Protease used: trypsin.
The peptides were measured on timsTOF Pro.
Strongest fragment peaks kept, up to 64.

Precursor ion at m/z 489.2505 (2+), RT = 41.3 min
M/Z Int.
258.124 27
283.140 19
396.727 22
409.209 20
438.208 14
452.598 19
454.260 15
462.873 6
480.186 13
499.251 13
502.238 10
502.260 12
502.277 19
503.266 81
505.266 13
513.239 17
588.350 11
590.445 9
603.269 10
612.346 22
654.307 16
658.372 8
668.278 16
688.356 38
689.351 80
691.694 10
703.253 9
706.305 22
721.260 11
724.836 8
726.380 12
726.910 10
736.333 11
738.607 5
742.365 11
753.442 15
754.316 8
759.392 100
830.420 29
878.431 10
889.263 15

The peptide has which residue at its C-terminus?
Arginine, symbol R.

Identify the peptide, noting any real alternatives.
FAAWNVNR (high)

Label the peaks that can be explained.
502.277	y4
688.356	y5
759.392	y6
830.420	y7
689.351	b6
742.365	y6-NH3